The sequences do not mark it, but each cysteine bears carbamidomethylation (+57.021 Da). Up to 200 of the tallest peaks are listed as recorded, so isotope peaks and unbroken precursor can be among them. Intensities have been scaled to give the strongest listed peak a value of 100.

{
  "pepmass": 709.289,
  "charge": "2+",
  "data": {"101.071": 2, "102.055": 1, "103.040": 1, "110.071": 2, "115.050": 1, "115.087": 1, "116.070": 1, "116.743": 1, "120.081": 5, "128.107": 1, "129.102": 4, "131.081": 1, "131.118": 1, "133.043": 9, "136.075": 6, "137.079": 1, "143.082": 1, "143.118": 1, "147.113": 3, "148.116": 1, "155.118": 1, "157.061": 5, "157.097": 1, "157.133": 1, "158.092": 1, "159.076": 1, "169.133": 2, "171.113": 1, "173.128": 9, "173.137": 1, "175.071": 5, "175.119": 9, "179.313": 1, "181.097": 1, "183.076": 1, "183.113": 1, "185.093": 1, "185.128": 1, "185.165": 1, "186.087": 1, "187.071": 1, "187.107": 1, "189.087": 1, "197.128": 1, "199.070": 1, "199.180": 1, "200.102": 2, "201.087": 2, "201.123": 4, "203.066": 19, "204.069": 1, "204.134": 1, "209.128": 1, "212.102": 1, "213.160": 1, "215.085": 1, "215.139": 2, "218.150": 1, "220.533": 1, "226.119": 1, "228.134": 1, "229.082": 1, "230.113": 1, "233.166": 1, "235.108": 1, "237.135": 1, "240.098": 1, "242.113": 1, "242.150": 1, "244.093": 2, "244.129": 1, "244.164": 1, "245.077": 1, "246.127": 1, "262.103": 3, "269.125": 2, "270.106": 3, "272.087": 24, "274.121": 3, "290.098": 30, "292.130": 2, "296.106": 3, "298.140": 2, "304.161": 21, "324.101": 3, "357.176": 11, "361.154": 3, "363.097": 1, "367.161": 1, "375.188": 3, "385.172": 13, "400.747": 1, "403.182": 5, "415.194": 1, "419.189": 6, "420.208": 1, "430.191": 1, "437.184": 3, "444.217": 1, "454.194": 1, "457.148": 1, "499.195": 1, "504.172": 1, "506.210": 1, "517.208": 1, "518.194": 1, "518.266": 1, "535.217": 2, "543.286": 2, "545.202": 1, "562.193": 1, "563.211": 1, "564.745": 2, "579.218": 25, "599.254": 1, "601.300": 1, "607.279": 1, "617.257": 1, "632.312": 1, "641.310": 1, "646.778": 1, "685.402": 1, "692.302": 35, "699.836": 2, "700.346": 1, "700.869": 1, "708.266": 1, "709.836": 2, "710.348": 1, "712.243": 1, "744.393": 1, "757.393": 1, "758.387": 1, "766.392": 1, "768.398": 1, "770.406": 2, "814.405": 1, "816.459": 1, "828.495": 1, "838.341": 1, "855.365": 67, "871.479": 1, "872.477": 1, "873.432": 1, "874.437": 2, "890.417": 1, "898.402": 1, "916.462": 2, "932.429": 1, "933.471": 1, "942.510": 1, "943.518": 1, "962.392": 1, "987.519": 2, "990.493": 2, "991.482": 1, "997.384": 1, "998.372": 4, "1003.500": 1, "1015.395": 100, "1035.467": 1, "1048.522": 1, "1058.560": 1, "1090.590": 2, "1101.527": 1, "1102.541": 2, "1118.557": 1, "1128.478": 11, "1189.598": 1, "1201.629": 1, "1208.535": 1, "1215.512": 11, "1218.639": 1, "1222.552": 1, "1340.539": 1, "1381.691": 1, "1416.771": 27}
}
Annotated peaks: 1015.395 -> y7, 855.365 -> y6, 692.302 -> y5, 290.098 -> b3, 579.218 -> y4, 272.087 -> b3-H2O, 304.161 -> y2, 203.066 -> b2, 385.172 -> b4-H2O, 1128.478 -> y8, 1215.512 -> y9, 133.043 -> Imm-C(cam), 175.119 -> y1, 173.128 -> internal SL-CO, 419.189 -> y3, 136.075 -> Imm-Y, 403.182 -> b4, 175.071 -> a2, 201.123 -> internal SL, 998.372 -> y7-NH3, 361.154 -> internal SLC, 296.106 -> internal CY-CO, 324.101 -> internal CY, 274.121 -> internal LC, 262.103 -> a3, 375.188 -> a4, 437.184 -> internal LCY, 535.217 -> a5, 564.745 -> y8 2+, 563.211 -> b5, 183.113 -> internal SL-H2O, 545.202 -> b5-H2O, 562.193 -> y4-NH3, 599.254 -> y9-H2O 2+, 158.092 -> y1-NH3, 245.077 -> internal DE, 246.127 -> internal LC-CO, 102.055 -> Imm-E, 137.079 -> Imm-Y 13C, 997.384 -> y7-H2O, 838.341 -> y6-NH3, 518.194 -> internal LCDE, 204.069 -> b2 13C, 499.195 -> y7-H2O 2+
ID: SDSLCYLCDER, probability 99%
Chemical formula: C56H88N16O23S2; Calculated mass: 1416.5650 Da

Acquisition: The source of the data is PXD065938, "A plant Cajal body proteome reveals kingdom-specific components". Source species: Nicotiana benthamiana. Digested with trypsin. Processing: isotope clusters collapsed and converted to charge 1; other peaks left as measured.